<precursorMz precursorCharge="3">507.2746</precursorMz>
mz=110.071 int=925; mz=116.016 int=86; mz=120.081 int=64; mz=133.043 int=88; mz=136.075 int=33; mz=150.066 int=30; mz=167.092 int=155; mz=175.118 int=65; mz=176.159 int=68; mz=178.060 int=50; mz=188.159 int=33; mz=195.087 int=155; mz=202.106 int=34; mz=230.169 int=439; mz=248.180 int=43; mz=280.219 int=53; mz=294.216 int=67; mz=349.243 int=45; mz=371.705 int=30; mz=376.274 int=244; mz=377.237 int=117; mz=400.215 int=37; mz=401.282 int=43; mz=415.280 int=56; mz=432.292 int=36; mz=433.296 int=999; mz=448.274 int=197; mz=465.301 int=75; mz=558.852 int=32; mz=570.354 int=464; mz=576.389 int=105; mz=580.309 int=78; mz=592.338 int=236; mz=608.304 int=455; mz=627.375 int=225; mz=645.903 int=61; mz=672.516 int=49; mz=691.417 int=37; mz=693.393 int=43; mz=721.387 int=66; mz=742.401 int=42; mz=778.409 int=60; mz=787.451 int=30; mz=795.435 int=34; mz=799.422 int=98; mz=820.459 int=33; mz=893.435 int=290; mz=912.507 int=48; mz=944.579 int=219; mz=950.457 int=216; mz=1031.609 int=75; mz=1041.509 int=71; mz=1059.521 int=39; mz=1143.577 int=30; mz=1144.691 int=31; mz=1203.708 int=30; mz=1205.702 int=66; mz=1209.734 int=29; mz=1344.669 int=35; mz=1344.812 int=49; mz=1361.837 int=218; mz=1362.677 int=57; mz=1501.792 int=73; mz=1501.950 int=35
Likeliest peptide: (tmt)-FAC(cam)IGDGHGK(tmt) - very strong, 99%
Molecular formula: C61[13C]8H108N16[15N]2O18S
Monoisotopic mass: 1518.8019 Da
Matched intensity: 70%
Protein: NudC domain-containing protein 1 (NEMVEDRAFT_v1g235501, A7SHY3)
Residues: 125-134
Protein's organism: Nematostella vectensis
Order not shown by the fragments: none
Peak identities: 433.296 -> y2; 110.071 -> immonium H; 570.354 -> y3; 608.304 -> b3; 230.169 -> whole tag; 893.435 -> b6; 376.274 -> y1; 627.375 -> y4; 950.457 -> b7; 448.274 -> b2; 195.087 -> internal-GH; 167.092 -> internal-GH-CO; 377.237 -> b1; 799.422 -> y6; 133.043 -> immonium C(cam); 580.309 -> a3; 721.387 -> b4; 120.081 -> immonium F; 778.409 -> b5; 912.507 -> y7; 349.243 -> a1; 693.393 -> a4; 742.401 -> y5; 400.215 -> y6²⁺; 371.705 -> y5²⁺; 1143.577 -> y9

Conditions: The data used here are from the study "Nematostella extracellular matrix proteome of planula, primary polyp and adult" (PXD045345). The sample was obtained from Nematostella vectensis. Recorded for this sample: material: decellularized mesoglea (extracellular matrix). The proteins had been digested by trypsin. Which instrument? Q Exactive.